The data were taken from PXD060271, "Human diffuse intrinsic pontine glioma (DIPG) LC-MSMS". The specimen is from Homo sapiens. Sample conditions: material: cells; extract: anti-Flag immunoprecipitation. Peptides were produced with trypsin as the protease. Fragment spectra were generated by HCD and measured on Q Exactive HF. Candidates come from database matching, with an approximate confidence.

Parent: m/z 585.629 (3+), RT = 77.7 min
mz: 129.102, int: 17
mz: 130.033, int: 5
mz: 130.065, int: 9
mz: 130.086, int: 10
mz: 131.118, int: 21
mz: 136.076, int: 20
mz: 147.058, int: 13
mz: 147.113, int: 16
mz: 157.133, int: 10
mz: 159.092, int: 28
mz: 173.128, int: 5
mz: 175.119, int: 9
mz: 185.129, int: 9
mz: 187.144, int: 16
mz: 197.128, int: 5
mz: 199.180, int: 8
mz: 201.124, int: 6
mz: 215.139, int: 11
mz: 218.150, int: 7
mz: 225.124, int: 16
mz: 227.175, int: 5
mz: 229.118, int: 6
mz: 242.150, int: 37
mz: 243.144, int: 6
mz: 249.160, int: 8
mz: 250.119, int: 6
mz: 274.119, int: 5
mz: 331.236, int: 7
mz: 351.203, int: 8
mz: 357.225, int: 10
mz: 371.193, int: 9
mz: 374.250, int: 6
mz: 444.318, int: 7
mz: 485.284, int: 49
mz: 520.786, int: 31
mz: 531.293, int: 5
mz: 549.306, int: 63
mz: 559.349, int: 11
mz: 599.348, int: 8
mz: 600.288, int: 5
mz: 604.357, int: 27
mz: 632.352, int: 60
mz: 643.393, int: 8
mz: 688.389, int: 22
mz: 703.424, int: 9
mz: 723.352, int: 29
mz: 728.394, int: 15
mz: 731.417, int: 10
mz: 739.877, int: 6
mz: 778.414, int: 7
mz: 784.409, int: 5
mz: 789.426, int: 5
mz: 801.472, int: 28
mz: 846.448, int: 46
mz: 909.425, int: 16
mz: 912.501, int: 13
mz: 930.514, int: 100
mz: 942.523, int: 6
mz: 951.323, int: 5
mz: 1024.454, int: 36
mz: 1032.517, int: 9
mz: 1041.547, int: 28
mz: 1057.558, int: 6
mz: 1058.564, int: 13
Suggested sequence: RSIQFVDWC[Propionamide]PTGFK (very likely)
Modifications: propionamide on C9 | Share of listed intensity explained: 44% | Cleavages seen: 9 of 13 | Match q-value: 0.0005
Annotation: 147.113 (y1 +K), 351.203 (y3 +GF), 549.306 (y5 +PT), 723.352 (y6 +C[Propionamide]), 909.425 (y7 +W), 1024.454 (y8 +D), 357.225 (b3 +RSI), 485.284 (b4 +Q), 243.144 (b4²⁺), 632.352 (b5 +F), 731.417 (b6 +V), 846.448 (b7 +D), 1032.517 (b8 +W), 129.102 (y1-H2O), 130.086 (y1-NH3), 531.293 (y5-H2O), 604.357 (a5), 703.424 (a6), 159.092 (Imm-W)